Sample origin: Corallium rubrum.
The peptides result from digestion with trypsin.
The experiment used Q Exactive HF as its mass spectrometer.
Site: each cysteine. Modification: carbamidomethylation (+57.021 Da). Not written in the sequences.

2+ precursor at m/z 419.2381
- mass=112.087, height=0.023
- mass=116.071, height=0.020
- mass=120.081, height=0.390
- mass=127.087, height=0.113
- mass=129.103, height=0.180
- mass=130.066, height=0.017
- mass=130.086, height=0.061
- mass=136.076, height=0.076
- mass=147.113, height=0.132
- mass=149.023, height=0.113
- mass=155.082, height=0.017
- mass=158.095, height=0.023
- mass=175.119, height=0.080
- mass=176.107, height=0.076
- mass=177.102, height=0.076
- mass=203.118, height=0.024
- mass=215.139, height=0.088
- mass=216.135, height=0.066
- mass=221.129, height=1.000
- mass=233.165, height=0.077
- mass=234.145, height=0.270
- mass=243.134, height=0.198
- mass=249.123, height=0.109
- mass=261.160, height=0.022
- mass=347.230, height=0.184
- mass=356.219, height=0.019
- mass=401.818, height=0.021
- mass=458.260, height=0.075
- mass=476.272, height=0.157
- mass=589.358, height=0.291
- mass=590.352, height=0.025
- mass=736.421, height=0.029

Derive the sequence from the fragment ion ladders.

Precursor: m/z 419.2381; charge: 2+; neutral mass: 836.462 Da.

y-ion ladder, read starting at the C-terminus, from H2O plus a proton (19.018):
y1 147.113: +128.095 = K
y2 234.145: +87.032 = S
y3 347.230: +113.085 = L/I
y4 476.272: +129.042 = E
y5 589.358: +113.086 = L/I
y6 736.421: +147.063 = F
Mass difference, last y ion to MH+: 101.05 = T

The peptide in the match is TFIELSK, at 836.464 Da by calculation. Caveat: nothing in these steps tells L from I.

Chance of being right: 0.99
Assigned peaks: 120.081 [Imm-F], 129.103 [y1-H2O], 130.086 [y1-NH3], 147.113 [y1], 215.139 [IE-CO internal], 216.135 [y2-H2O], 221.129 [a2], 233.165 [FI-CO internal], 234.145 [y2], 243.134 [IE internal], 249.123 [b2], 261.160 [FI internal], 347.230 [y3], 356.219 [IEL internal], 458.260 [y4-H2O], 476.272 [y4], 589.358 [y5], 736.421 [y6]